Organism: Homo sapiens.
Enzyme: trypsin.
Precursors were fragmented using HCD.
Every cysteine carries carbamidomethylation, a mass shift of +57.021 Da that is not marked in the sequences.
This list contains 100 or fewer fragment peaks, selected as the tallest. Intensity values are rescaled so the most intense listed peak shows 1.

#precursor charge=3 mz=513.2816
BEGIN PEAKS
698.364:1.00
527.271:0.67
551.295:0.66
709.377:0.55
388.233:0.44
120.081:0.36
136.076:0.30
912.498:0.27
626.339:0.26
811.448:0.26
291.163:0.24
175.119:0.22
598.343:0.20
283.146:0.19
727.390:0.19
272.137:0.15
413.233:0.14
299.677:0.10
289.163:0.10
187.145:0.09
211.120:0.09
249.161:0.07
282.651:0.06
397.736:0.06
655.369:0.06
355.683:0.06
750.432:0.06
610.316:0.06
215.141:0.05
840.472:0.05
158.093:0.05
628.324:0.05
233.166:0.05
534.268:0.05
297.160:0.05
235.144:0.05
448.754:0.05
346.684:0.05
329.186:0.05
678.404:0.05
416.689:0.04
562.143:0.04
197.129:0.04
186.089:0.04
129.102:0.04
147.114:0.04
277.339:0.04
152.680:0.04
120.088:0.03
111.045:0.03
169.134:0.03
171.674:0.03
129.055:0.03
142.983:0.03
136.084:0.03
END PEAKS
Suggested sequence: ARGQNVTIFYVNR
ID confidence: 99%
Formula: C68H108N22O19 | Calculated mass: 1536.8161 Da | Error: +4.5 ppm | Matched intensity: 77% | Bonds covered: 8 of 12 | Protein's organism: Homo sapiens | Order not fixed by the main ion series: A1-N5
Peak assignments: imm. F 120.08 | imm. Y 136.08 | y1-NH3 158.09 | y1 175.12 | internal-GQ 186.09 | internal-TI-CO 187.15 | internal-TI-H2O 197.13 | b2-NH3 211.12 | internal-TI 215.14 | y2-NH3 272.14 | y2 289.16 | b7-NH3 2+ 355.68 | y3 388.23 | b5 527.27 | y4-NH3 534.27 | y4 551.30 | a6 598.34 | b6 626.34 | y5 698.36 | b7-H2O 709.38 | b7 727.39 | y6 811.45 | b8 840.47 | y7 912.50